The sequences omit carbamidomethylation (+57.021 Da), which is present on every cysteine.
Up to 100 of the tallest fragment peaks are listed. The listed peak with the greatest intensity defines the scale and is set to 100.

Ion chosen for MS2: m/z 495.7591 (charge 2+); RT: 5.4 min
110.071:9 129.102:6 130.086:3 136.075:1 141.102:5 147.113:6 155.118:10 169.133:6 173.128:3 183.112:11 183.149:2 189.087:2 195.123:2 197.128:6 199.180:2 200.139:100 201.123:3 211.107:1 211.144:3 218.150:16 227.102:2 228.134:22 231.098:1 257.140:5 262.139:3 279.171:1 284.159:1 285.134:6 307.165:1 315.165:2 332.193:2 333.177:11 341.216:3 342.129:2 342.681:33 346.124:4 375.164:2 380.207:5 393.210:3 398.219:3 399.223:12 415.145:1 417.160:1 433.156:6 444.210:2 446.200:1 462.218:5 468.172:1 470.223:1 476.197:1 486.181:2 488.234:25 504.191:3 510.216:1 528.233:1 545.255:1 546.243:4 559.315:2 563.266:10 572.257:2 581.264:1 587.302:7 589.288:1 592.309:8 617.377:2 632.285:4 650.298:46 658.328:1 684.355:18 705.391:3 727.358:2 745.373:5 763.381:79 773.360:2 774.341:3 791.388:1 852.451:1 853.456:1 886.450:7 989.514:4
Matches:
  NIISTEDAK (prob. 99%)
Elemental formula: C41H71N11O17; Calculated monoisotopic mass: 989.5029 Da; Precursor mass error: +0.7 ppm; Matched intensity: 59%; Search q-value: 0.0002; Stretches of unproven order: N1-I2
Interpreted peaks: y1-18 129.10, y1-17 130.09, y1 147.11, internal ST 189.09, a2 200.14, y2-17 201.12, b2-17 211.11, y2 218.15, b2 228.13, internal TE 231.10, y3-18 315.17, y3 333.18, b3 341.22, internal TED 346.12, internal TEDA 417.16, internal STED 433.16, y4-18 444.21, y4 462.22, y5-18 545.26, y5-17 546.24, y5 563.27, y6-18 632.29, y6 650.30, y7-18 745.37, y7 763.38, b7 773.36

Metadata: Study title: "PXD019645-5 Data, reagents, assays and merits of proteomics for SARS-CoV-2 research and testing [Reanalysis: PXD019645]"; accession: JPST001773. Protease for the digest: trypsin. Measured on Orbitrap Fusion Lumos.